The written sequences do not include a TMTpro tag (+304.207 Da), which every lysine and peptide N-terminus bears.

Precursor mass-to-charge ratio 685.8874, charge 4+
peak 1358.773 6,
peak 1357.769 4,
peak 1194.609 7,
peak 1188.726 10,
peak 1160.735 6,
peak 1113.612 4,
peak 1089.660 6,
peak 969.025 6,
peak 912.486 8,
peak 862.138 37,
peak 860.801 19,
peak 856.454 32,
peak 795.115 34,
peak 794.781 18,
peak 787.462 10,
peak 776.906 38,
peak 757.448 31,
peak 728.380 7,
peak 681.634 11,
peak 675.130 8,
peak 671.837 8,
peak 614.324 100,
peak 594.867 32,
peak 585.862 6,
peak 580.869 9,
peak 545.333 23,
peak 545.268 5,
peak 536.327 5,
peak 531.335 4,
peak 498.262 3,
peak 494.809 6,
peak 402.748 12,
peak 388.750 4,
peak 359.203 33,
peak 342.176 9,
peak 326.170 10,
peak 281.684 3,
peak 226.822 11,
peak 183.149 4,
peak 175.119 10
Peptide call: TRLEIATVPLDSGARPTLGEPSR, 0.99
Chemical formula: C112[13C]7H203N33[15N]2O38
Calculated mass: 2739.5204 Da
Precursor mass error: +0.0 ppm
Matched intensity: 81%
Bond coverage: 13 of 22
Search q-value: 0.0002
Order not fixed by the main ion series: T1-R2, L3-E4, S12-R15, P16-L18, G19-E20, P21-S22
Peak identities: y1 = 175.119, b2++ = 281.684, int(PLD) = 326.170, y3-NH3 = 342.176, y3 = 359.203, b4++ = 402.748, b6++ = 494.809, y9-NH3++ = 498.262, b7-H2O++ = 536.327, y5 = 545.268, b7++ = 545.333, b8-H2O++ = 585.862, b8++ = 594.867, y12++ = 614.324, y13++ = 671.837, precursor-NH3++++ = 681.634, y14++ = 728.380, b11++ = 757.448, y15++ = 776.906, b4-NH3 = 787.462, b20+++ = 794.781, b20+++ isotope = 795.115, y8 = 856.454, y18++ = 912.486, y19++ = 969.025, b7 = 1089.660, a8 = 1160.735, b8 = 1188.726

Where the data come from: Proteins were cut into peptides with trypsin. Acquired on Orbitrap Fusion Lumos.